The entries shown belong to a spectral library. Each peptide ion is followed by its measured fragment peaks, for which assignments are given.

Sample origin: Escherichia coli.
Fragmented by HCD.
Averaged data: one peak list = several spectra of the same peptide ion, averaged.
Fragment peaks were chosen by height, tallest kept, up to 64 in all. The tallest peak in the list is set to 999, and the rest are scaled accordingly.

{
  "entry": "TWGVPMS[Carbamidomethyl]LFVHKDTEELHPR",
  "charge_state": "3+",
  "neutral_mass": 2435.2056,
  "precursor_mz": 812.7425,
  "mzs": [90.095, 101.071, 102.055, 110.071, 115.087, 120.081, 125.071, 129.066, 129.102, 130.065, 132.081, 136.076, 137.116, 141.066, 143.118, 155.081, 155.127, 158.092, 159.092, 169.061, 169.133, 170.060, 171.076, 175.119, 181.097, 183.113, 183.149, 185.128, 185.165, 186.087, 187.086, 195.076, 197.128, 199.107, 201.123, 212.103, 227.102, 228.098, 228.134, 240.098, 256.144, 256.164, 260.139, 262.151, 272.171, 284.139, 288.134, 327.202, 345.155, 353.217, 412.198, 488.246, 522.313, 606.368, 651.356, 778.417, 881.448, 944.485, 976.000, 996.473, 1028.575, 1050.651, 1124.569, 1261.622],
  "intensities": [476, 296, 115, 999, 116, 480, 384, 405, 683, 657, 353, 324, 684, 199, 115, 150, 119, 112, 830, 122, 194, 168, 168, 284, 875, 133, 120, 420, 152, 250, 320, 116, 226, 319, 125, 113, 113, 410, 336, 142, 445, 162, 595, 161, 297, 389, 493, 157, 566, 161, 126, 635, 145, 148, 125, 158, 257, 114, 148, 277, 185, 117, 228, 177],
  "ion": ["", "", "imm(E)", "imm(H)", "", "imm(F)", "", "", "", "", "", "", "", "", "", "", "", "y1-NH3", "imm(W)", "", "", "", "", "y1", "", "", "", "", "", "", "", "", "", "", "", "", "", "", "", "", "", "", "a2", "", "y2", "", "b2", "", "b3", "", "", "", "y4", "", "y5", "", "y7", "", "", "y8", "", "", "y9", "y10"]
}
Probability correct: 99%

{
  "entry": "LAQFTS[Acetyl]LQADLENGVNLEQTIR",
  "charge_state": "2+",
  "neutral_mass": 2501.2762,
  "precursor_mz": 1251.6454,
  "mzs": [153.139, 175.119, 181.134, 209.128, 288.203, 303.412, 303.457, 337.187, 389.250, 400.228, 456.255, 484.255, 517.309, 565.277, 567.291, 568.287, 577.299, 585.304, 610.298, 616.294, 628.334, 636.312, 646.352, 654.323, 672.326, 749.396, 755.368, 759.442, 760.434, 767.410, 785.429, 856.442, 873.479, 913.478, 939.468, 972.538, 984.515, 1029.568, 1099.540, 1126.579, 1143.612, 1145.599, 1161.555, 1212.608, 1232.591, 1233.569, 1242.617, 1243.077, 1243.600, 1255.628, 1256.628, 1272.654, 1385.742, 1456.769, 1483.736, 1500.766, 1512.724, 1571.801, 1573.771, 1579.761, 1650.816, 1682.841, 1683.795, 1699.859],
  "intensities": [231, 192, 309, 999, 58, 45, 37, 343, 133, 61, 24, 243, 182, 33, 94, 28, 22, 210, 27, 24, 25, 223, 203, 199, 39, 35, 22, 97, 33, 223, 44, 31, 400, 23, 28, 43, 167, 204, 35, 35, 267, 42, 22, 34, 21, 31, 21, 42, 21, 22, 28, 201, 124, 65, 35, 164, 34, 177, 50, 27, 28, 42, 33, 102],
  "ion": ["", "y1", "", "", "y2", "", "", "", "y3", "", "", "", "y4", "", "", "", "", "", "", "", "", "", "y5", "", "", "", "", "y6", "y6 iso1", "", "", "", "y7", "b8-H2O", "", "", "b9-H2O", "y9", "b10-H2O", "y10-NH3", "y10", "", "", "", "", "", "", "", "", "y11-NH3", "y11-NH3 iso1", "y11", "y12", "", "y13-NH3", "y13", "b14-H2O", "y14", "", "", "", "y15-NH3", "", "y15"]
}
Probability correct: 99%

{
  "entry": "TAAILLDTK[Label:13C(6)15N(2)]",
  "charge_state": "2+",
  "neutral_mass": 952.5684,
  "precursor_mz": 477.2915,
  "mzs": [90.095, 91.055, 100.076, 101.071, 102.055, 108.118, 110.072, 112.087, 115.087, 120.081, 127.087, 129.066, 129.102, 130.086, 136.076, 137.103, 137.116, 143.118, 145.097, 155.081, 155.127, 157.133, 158.092, 167.093, 171.113, 173.092, 175.119, 185.128, 185.165, 187.108, 197.128, 199.108, 199.180, 201.123, 211.155, 217.082, 221.129, 223.108, 226.118, 228.179, 229.118, 238.164, 244.129, 256.175, 298.212, 303.177, 330.166, 342.202, 353.191, 370.256, 371.201, 398.250, 440.236, 443.249, 466.275, 483.340, 484.285, 484.341, 511.335, 512.337, 597.370, 710.453, 781.491, 813.428],
  "intensities": [326, 32, 53, 328, 108, 28, 299, 35, 46, 213, 46, 35, 55, 33, 217, 121, 348, 36, 999, 39, 198, 261, 28, 30, 28, 650, 87, 283, 32, 26, 34, 44, 178, 26, 51, 53, 51, 30, 40, 29, 48, 96, 187, 487, 131, 37, 32, 89, 62, 67, 183, 71, 48, 29, 35, 46, 133, 50, 35, 38, 145, 27, 42, 38],
  "ion": ["", "", "", "", "", "", "", "", "", "", "", "", "", "", "", "", "y1-H2O", "", "a2", "b2-H2O", "y1", "internal AI-CO", "", "", "", "b2", "", "internal AI", "", "", "", "", "", "internal LD-CO", "", "internal DT", "", "", "b3-H2O", "", "internal LD", "y2-H2O", "b3", "y2", "internal AIL", "", "internal LDT", "internal LLD", "y3-H2O", "", "y3", "", "", "internal LLDT", "y4-H2O", "", "y4", "", "", "", "y5", "y6", "y7", ""]
}
Probability correct: 99%

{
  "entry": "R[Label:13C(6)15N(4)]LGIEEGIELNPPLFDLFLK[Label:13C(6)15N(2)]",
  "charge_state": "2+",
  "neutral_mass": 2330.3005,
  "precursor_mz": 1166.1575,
  "mzs": [90.095, 101.071, 102.055, 110.071, 115.087, 120.081, 129.102, 136.075, 137.103, 137.116, 141.102, 143.117, 155.127, 167.081, 169.097, 173.128, 183.149, 185.092, 185.127, 187.144, 197.128, 199.180, 201.123, 211.143, 212.102, 213.086, 214.118, 215.138, 226.118, 227.175, 228.133, 229.118, 233.164, 242.149, 268.210, 282.180, 297.155, 308.196, 330.165, 342.128, 412.181, 415.278, 455.211, 455.262, 473.238, 528.362, 570.291, 579.348, 655.381, 683.375, 708.391, 724.848, 754.432, 765.412, 878.495, 966.511, 1007.539, 1065.579, 1097.649, 1120.631, 1206.670, 1216.644, 1217.643, 1234.664],
  "intensities": [491, 203, 156, 156, 134, 686, 171, 457, 239, 448, 127, 141, 414, 121, 267, 345, 190, 109, 531, 280, 161, 118, 388, 198, 112, 206, 120, 198, 351, 125, 174, 151, 182, 191, 292, 149, 170, 247, 162, 160, 179, 194, 144, 156, 225, 124, 999, 128, 143, 124, 133, 127, 205, 111, 148, 370, 400, 167, 113, 156, 235, 119, 126, 945],
  "ion": ["", "", "imm(E)", "", "", "imm(F)", "", "", "", "y1-H2O", "", "", "y1", "", "", "", "", "", "", "", "", "", "", "", "", "", "", "", "", "", "", "", "", "", "y2", "", "", "internal PPL", "", "", "", "y3", "", "internal PPLF", "internal PLFD", "y4", "internal PPLFD", "b5", "", "internal PPLFDL", "b6", "", "", "b7", "b8", "", "b9", "", "y9", "b10", "a11", "b11-H2O", "b11-NH3", "b11"]
}
Probability correct: 99%

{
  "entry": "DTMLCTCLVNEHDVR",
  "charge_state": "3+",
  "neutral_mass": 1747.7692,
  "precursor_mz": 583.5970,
  "mzs": [126.055, 129.066, 129.102, 131.082, 133.061, 136.076, 143.118, 144.066, 147.113, 157.134, 159.077, 169.134, 171.077, 171.113, 173.129, 175.119, 185.129, 187.108, 187.144, 189.087, 199.072, 201.124, 215.139, 216.098, 217.082, 217.137, 242.150, 244.093, 245.132, 246.156, 251.122, 274.188, 284.161, 299.136, 304.130, 306.058, 330.112, 345.225, 419.141, 447.234, 458.308, 462.198, 470.265, 526.274, 574.310, 586.368, 609.273, 643.785, 655.315, 685.436, 700.328, 751.376, 769.360, 830.435, 848.500, 868.425, 874.492, 888.422, 967.498, 981.508, 1006.569, 1035.492, 1116.495, 1286.565],
  "intensities": [131, 123, 386, 519, 122, 394, 202, 542, 182, 132, 481, 500, 183, 212, 175, 486, 122, 132, 420, 723, 251, 144, 217, 185, 510, 832, 164, 127, 173, 155, 302, 999, 137, 169, 141, 372, 348, 190, 448, 127, 221, 116, 120, 258, 124, 646, 122, 246, 144, 631, 154, 178, 663, 216, 530, 403, 132, 291, 122, 179, 355, 416, 176, 149],
  "ion": ["", "", "", "", "", "", "", "", "", "", "", "", "", "", "", "y1", "", "", "", "a2", "b2-H2O", "", "", "", "b2", "", "", "", "", "", "", "y2", "", "", "", "", "b3-H2O", "", "", "", "", "", "", "y4", "", "", "", "", "y5", "", "", "", "y6", "", "", "y7", "", "", "", "y8", "", "", "", ""]
}
Probability correct: 99%